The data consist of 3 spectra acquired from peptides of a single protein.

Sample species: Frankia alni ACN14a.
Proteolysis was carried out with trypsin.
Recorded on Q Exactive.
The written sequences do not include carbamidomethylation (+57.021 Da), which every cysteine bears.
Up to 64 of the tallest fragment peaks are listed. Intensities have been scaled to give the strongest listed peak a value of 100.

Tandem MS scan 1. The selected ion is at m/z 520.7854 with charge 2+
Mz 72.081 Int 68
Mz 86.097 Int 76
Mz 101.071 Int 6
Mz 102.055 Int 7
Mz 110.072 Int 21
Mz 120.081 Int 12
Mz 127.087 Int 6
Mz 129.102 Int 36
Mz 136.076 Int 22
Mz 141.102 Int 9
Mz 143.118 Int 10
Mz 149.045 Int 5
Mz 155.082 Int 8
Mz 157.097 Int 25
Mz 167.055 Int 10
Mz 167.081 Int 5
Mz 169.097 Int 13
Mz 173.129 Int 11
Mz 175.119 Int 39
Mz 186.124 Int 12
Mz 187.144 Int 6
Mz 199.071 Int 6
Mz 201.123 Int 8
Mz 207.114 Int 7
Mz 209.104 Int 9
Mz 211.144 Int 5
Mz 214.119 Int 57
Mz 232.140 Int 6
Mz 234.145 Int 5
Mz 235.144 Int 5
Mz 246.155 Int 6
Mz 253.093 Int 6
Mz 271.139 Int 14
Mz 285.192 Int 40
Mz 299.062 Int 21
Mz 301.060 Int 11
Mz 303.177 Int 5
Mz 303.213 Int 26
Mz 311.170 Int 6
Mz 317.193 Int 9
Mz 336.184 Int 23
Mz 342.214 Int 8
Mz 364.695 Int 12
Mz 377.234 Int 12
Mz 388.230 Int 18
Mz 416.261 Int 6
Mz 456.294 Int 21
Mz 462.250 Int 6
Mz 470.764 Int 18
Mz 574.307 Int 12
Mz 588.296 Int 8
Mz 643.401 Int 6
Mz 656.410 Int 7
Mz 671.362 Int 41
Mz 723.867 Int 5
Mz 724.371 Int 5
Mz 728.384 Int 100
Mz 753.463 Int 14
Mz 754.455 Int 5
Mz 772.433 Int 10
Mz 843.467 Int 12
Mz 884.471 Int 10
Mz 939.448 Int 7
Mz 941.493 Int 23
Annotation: 175.119 y1+; 246.155 y2+; 317.193 y3+; 388.230 y4+; 574.307 y5+; 671.362 y6+; 336.184 y6++; 728.384 y7+; 364.695 y7++; 884.471 y9+; 941.493 y10+; 157.097 b2+; 214.119 b3+; 724.371 b8+; 129.102 a2+; 186.124 a3+; 127.087 int GP-CO; 155.082 int GP; 271.139 int GGVG; 311.170 int GVGP; 72.081 Imm-V
Peptide matches: {"VGGVGPWAAAR": "confident, 99%"}

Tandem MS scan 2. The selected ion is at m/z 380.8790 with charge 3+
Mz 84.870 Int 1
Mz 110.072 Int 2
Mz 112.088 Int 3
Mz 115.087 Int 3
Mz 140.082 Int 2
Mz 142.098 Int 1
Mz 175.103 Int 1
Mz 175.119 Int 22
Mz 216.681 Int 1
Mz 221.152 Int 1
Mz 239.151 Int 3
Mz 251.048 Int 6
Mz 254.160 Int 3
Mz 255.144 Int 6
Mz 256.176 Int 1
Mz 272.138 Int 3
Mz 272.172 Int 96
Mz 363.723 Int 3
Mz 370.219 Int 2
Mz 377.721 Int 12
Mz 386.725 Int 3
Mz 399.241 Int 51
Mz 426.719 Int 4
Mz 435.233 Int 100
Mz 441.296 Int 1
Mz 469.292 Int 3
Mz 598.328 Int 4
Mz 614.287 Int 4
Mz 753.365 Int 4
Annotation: 175.119 y1+; 272.172 y2+; 256.176 b2+; 370.219 b3+; 469.292 b4+; 598.328 b5+; 377.721 b6++; 435.233 b7++; 254.160 y2-H2O+; 255.144 y2-NH3+; 239.151 b2-NH3+; 426.719 b7-NH3++; 441.296 a4+; 112.088 Imm-R-NH3
Peptide matches: {"VRNVERDPR": "confident, 99%"}

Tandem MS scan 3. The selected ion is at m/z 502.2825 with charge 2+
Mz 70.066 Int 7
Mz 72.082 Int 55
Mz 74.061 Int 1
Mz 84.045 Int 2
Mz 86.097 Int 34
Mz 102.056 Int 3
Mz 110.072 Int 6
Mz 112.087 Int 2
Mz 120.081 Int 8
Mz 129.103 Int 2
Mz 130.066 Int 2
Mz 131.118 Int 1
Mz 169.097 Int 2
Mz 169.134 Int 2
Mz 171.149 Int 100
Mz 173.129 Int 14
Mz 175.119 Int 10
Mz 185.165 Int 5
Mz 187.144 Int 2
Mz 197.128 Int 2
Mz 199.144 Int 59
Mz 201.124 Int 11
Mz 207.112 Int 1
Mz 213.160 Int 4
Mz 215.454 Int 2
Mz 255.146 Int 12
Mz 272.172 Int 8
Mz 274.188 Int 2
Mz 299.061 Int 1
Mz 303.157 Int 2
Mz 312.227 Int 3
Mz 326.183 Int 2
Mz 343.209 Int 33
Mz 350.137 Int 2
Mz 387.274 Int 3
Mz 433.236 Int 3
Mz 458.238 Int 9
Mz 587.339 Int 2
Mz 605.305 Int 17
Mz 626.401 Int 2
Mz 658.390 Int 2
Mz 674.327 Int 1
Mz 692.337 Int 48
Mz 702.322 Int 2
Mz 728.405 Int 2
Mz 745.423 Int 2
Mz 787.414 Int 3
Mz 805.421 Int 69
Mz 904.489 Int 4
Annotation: 175.119 y1+; 272.172 y2+; 343.209 y3+; 458.238 y4+; 605.305 y5+; 303.157 y5++; 692.337 y6+; 805.421 y7+; 904.489 y8+; 199.144 b2+; 312.227 b3+; 255.146 y2-NH3+; 326.183 y3-NH3+; 674.327 y6-H2O+; 787.414 y7-H2O+; 171.149 a2+; 169.097 int AP; 173.129 int LS-CO; 185.165 int VL-CO; 201.124 int LS; 213.160 int VL; 350.137 int SFD; 70.066 Imm-P; 72.082 Imm-V; 86.097 Imm-L/I; 112.087 Imm-R-NH3; 120.081 Imm-F
Peptide matches: {"VVLSFDAPR": "confident, 99%"}

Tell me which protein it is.
Oxidoreductase (FRAAL5356, Q0REW5).

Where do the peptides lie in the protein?
VRNVERDPR (54-62), VVLSFDAPR (63-71), VGGVGPWAAAR (129-139).

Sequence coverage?
They cover 29 of 139 residues (21%).